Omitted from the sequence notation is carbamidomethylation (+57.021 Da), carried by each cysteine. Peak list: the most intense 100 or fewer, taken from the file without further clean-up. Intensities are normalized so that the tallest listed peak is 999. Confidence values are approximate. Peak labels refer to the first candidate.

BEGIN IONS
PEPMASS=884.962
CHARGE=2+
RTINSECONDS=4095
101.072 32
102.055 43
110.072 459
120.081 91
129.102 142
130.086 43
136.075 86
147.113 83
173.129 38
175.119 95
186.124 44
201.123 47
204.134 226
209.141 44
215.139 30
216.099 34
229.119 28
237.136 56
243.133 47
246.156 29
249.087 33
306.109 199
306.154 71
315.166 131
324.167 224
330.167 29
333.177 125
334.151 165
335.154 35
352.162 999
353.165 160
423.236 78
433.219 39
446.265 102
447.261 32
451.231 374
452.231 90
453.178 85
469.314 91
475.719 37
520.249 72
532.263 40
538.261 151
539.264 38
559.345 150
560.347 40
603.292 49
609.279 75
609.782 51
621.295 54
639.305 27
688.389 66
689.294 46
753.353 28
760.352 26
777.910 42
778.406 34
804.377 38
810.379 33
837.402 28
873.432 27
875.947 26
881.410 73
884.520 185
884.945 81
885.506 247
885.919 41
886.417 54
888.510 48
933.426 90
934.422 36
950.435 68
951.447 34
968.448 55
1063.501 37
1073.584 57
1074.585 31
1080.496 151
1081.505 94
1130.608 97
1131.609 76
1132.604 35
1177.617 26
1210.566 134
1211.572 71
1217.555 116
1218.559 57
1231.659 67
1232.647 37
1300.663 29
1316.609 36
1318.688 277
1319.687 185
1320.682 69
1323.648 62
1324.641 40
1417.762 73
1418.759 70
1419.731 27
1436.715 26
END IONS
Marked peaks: 352.162 [b3], 110.072 [imm H], 451.231 [b4], 1318.688 [y14], 204.134 [y2], 324.167 [a3], 1319.687 [y14 iso1], 334.151 [b3-H2O], 353.165 [b3 iso1], 538.261 [b5], 559.345 [y5], 129.102 [y1-H2O], 1210.566 [b13], 315.166 [y3-H2O], 333.177 [y3], 446.265 [y4], 1130.608 [y12], 452.231 [b4 iso1], 147.113 [y1], 423.236 [a4], 1131.609 [y12 iso1], 881.410 [b10], 1417.762 [y15], 520.249 [b5-H2O], 1211.572 [b13 iso1], 1418.759 [y15 iso1], 1320.682 [y14 iso2], 950.435 [b11-H2O], 1231.659 [y13], 688.389 [y6], 1323.648 [b14], 1073.584 [y11], 237.136 [internal HV], 968.448 [b11], 621.295 [b6-H2O], 888.510 [y8], 243.133 [internal LE], 201.123 [internal SL], 186.124 [y2-H2O], 209.141 [internal HV-CO], 130.086 [y1-NH3], 102.055 [imm E], 777.910 [y16^2], 532.263 [b12-H2O^2], 560.347 [y5 iso1], 1324.641 [b14 iso1], 433.219 [b4-H2O], 539.264 [b5 iso1], 173.129 [internal SL-CO], 475.719 [b11-H2O^2], 1132.604 [y12 iso2], 335.154 [b3-H2O iso1], 216.099 [internal TGG], 778.406 [y16^2 iso1], 810.379 [b9], 1074.585 [y11 iso1], 215.139 [internal LE-CO], 330.167 [internal SLE], 1300.663 [y14-H2O], 753.353 [b8], 639.305 [b6], 875.947 [precursor-H2O^2]
Sequence: (fo)-VSHVSTGGGASLELLEGK
Match confidence: likely
Lower-ranked matches: VS(fo)HVSTGGGASLELLEGK (long shot)

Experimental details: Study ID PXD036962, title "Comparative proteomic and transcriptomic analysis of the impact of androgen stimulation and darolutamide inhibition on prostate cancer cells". Taxonomy: Homo sapiens. Proteolysis: trypsin. MS instrument: Q Exactive Plus | fragmentation: HCD.